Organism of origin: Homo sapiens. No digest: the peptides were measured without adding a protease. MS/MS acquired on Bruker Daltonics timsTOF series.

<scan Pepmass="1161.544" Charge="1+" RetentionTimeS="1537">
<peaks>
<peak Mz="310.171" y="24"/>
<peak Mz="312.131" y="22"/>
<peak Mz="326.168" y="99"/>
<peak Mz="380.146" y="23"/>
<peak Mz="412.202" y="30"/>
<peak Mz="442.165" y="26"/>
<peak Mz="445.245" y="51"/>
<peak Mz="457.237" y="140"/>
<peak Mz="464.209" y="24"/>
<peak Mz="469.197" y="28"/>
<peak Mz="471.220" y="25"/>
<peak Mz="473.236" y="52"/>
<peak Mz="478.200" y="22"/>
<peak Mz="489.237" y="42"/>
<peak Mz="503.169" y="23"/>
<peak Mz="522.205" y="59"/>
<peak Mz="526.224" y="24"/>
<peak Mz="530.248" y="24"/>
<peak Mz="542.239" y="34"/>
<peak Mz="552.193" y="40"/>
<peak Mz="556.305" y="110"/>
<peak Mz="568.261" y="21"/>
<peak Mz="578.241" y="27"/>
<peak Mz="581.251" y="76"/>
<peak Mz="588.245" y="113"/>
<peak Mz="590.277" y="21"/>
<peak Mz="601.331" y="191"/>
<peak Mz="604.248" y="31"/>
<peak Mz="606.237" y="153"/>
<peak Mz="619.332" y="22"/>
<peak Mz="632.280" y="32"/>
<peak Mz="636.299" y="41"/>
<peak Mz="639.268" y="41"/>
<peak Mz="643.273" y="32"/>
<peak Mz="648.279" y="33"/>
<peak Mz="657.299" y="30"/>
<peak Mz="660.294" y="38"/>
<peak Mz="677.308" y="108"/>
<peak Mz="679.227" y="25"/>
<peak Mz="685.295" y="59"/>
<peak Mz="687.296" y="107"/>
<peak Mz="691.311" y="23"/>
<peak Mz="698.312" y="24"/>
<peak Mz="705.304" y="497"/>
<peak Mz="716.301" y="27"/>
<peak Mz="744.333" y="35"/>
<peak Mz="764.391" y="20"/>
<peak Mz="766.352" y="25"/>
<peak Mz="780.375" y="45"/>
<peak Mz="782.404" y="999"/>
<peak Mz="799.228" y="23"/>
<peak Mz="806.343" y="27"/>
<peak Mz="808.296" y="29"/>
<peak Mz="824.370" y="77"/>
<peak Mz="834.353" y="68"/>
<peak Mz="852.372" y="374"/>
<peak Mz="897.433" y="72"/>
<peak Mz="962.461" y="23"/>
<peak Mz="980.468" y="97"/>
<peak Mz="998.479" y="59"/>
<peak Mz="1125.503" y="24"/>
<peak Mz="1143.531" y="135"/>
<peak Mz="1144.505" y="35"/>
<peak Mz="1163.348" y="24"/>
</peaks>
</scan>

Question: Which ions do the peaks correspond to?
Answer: y2 +KY = 310.171 | y3 +F = 457.237 | y4 +V = 556.305 | y6 +PE = 782.404 | y7 +D = 897.433 | y8 +T = 998.479 | b3 +YTD = 380.146 | b5 +PE = 606.237 | b6 +V = 705.304 | b7 +F = 852.372 | b8 +K = 980.468 | y6-H2O = 764.391 | b6-H2O = 687.296 | b7-H2O = 834.353 | b8-H2O = 962.461 | a5 = 578.241 | a6 = 677.308 | a7 = 824.370 | p-H2O = 1143.531 | p-NH3 = 1144.505 | internal PEV = 326.168 | internal PEVF = 473.236 | internal PEVFK = 601.331

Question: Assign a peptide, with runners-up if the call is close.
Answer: YTDPEVFKY
Confidence: 99%

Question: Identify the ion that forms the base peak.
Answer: The peak at m/z 782.404 belongs to y6, i.e. the last 6 residues (PEVFKY), charge 1+.